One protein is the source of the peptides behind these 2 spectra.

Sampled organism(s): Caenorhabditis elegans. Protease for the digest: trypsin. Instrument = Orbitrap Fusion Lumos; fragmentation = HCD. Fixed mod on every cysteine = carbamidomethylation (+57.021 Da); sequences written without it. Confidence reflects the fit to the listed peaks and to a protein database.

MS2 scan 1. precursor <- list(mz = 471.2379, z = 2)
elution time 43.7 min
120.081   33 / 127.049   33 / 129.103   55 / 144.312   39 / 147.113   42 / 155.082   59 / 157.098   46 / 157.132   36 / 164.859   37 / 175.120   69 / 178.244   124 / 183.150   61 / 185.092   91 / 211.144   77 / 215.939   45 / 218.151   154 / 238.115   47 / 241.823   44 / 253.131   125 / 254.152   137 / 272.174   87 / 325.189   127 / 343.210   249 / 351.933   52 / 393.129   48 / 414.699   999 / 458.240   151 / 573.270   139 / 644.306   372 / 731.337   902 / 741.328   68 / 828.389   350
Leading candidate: IPSADDAPR
Probability correct: 0.99
Fragment annotation:
m/z 414.699: y8²⁺
m/z 731.337: y7
m/z 644.306: y6
m/z 828.389: y8
m/z 343.210: y3
m/z 458.240: y4
m/z 573.270: y5
m/z 185.092: int. PS
m/z 272.174: y2
m/z 211.144: b2
m/z 175.120: y1
m/z 183.150: a2
m/z 157.098: int. PS-CO

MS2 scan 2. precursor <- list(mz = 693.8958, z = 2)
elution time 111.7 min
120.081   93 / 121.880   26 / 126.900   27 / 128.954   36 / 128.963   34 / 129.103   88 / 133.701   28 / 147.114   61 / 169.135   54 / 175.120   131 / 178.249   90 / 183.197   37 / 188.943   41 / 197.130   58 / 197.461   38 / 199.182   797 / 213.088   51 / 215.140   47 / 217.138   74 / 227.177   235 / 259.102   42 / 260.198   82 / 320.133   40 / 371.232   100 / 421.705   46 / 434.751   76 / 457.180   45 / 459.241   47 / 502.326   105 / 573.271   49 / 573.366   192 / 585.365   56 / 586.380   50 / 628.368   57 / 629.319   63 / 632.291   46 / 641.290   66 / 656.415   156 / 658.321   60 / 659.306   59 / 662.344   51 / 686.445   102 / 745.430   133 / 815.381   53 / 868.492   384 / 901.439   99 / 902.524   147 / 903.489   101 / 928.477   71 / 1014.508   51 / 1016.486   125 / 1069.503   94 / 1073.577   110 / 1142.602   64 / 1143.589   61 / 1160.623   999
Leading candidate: LISGNSELAIELK
Probability correct: 0.99
Fragment annotation:
m/z 1160.623: y11
m/z 199.182: a2
m/z 227.177: b2
m/z 573.366: y5
m/z 902.524: y8
m/z 1073.577: y10
m/z 502.326: y4
m/z 686.445: y6
m/z 371.232: b4
m/z 129.103: y1-H2O
m/z 260.198: y2
m/z 1142.602: y11-H2O
m/z 1143.589: y11-NH3
m/z 147.114: y1

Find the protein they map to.
xanthine dehydrogenase (xdh-1, O17892).

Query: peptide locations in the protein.
LISGNSELAIELK (284-296), IPSADDAPR (1257-1265).

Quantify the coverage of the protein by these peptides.
The covered part amounts to 22 of 1358 residues (2%).